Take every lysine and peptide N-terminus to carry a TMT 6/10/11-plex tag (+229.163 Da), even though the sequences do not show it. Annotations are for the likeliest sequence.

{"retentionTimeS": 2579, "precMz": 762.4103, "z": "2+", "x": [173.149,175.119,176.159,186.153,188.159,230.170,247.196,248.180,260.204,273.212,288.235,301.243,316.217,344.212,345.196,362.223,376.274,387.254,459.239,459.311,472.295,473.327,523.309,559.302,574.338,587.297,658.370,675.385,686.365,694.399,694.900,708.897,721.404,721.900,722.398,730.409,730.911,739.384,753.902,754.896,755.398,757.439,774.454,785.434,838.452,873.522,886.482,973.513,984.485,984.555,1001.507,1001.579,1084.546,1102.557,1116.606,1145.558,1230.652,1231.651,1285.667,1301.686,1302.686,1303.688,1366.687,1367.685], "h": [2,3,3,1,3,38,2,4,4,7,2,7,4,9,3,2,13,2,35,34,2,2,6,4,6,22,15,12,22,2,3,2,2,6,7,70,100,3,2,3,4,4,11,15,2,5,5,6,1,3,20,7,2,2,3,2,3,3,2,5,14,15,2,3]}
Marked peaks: 230.170 is intact tag, 316.217 is a1, 344.212 is b1, 376.274 is y1, 459.239 is b2, 459.311 is y2-CH4SO, 523.309 is y2, 559.302 is a3, 574.338 is y3-CH4SO, 587.297 is b3, 658.370 is a4, 675.385 is y4-CH4SO, 686.365 is b4, 730.409 is precursor-CH4SO²⁺, 730.911 is precursor-CH4SO²⁺ M+1, 739.384 is y4, 753.902 is precursor-NH3²⁺, 757.439 is a5, 774.454 is y5-CH4SO, 785.434 is b5, 838.452 is y5, 873.522 is y6-CH4SO, 886.482 is b6, 973.513 is a7, 984.485 is b7-NH3, 1001.507 is b7, 1001.579 is y7-CH4SO, 1084.546 is b8-CH4SO, 1116.606 is y8-CH4SO
Potential peptides:
1. NDQVVTDM[Oxidation]K	firm, 99%
Formula: C58[13C]8H112N14[15N]2O22S | Theoretical neutral mass: 1522.8067 Da | Share of listed intensity explained: 78% | Bonds covered: 8 of 8 | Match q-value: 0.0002 | Observed mass: 1522.806 Da

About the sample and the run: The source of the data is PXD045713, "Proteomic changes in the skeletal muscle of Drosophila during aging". Source organism: Drosophila melanogaster. Sample conditions: run type: fraction series; strain: w1118; material: thorax (skeletal muscle), male; mixed conditions: age 1 week and 8 weeks; fraction: 5. Proteins were cut into peptides with trypsin. Fragmentation by HCD; spectra measured on Orbitrap Fusion.